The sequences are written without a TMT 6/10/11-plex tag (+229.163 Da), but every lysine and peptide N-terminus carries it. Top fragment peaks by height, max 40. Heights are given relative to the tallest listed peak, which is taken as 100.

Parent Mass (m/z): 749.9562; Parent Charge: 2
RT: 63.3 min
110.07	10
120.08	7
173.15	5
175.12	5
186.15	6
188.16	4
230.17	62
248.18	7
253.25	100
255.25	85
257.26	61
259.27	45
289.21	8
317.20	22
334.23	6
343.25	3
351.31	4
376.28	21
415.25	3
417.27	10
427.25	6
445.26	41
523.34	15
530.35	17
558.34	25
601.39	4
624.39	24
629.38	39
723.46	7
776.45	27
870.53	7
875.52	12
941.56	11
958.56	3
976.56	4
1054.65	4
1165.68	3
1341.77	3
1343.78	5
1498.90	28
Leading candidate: SQIAFVTFK, 99%
Elemental formula: C66[13C]8H117N13[15N]2O17; Bond coverage: 8 of 8; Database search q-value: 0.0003; Source protein: RRM domain-containing protein (KIW84_043583, A0A9D4XFN8); Location: 63-71; Order not fixed by the main ion series: none
Assignments: Imm-F = 120.08; cleaved tag = 230.17; a1 = 289.21; b1 = 317.20; y1 = 376.28; a2 = 417.27; b2-H2O = 427.25; b2 = 445.26; y2 = 523.34; a3 = 530.35; b3 = 558.34; a4 = 601.39; y3 = 624.39; b4 = 629.38; y4 = 723.46; b5 = 776.45; y5 = 870.53; b6 = 875.52; y6 = 941.56; b7-H2O = 958.56; b7 = 976.56; y7 = 1054.65; y8-NH3 = 1165.68; precursor = 1498.90

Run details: Source species: Lathyrus oleraceus subsp. oleraceus. Peptides were generated by digestion with trypsin. The peptides were measured on Q Exactive.